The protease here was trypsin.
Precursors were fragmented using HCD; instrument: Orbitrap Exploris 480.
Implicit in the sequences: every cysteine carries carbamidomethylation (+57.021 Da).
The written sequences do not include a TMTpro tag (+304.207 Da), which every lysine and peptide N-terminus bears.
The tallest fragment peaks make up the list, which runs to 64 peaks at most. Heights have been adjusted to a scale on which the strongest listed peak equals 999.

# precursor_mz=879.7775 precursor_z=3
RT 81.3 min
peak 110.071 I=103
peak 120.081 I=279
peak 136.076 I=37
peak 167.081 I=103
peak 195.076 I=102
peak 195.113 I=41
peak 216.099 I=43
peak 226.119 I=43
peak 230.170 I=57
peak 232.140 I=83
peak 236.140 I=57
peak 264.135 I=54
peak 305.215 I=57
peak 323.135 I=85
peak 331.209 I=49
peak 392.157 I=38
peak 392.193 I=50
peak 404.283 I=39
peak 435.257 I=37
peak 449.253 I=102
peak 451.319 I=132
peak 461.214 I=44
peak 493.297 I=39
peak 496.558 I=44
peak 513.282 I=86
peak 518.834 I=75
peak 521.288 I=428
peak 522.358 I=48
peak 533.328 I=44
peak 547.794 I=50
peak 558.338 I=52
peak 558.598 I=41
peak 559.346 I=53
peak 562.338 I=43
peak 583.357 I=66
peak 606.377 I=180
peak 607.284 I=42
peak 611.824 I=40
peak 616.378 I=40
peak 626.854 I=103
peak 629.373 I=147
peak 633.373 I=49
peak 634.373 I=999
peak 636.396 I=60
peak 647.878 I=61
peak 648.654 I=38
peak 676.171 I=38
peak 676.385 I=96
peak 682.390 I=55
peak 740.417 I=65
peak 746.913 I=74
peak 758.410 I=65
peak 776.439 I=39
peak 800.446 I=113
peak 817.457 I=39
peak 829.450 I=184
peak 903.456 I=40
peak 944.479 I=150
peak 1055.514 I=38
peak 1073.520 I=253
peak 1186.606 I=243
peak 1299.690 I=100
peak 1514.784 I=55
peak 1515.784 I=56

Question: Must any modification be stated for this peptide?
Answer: Yes, it has phosphorylation on S5.

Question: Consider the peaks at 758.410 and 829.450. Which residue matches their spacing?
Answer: The difference is 71.040, which corresponds to alanine (A), residue mass 71.037.

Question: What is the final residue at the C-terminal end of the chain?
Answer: That is arginine (R).

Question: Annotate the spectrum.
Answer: {"634.373": "b3+", "521.288": "b2+", "1073.520": "y10+", "1186.606": "y11+", "829.450": "y8+", "606.377": "a3+", "944.479": "y9+", "629.373": "y6+", "800.446": "b5-H3PO4+", "1299.690": "y12+", "232.140": "y2+", "758.410": "y7+", "305.215": "tag ion", "1515.784": "y14+ isotope", "1514.784": "y14+", "558.338": "y5+", "331.209": "y3+", "226.119": "internal PQ", "216.099": "internal QS", "493.297": "a2+", "1055.514": "y10-H2O+"}

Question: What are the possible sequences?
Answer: SEIPS[+79.9663]PQSQLLEDAEANLVGR (high)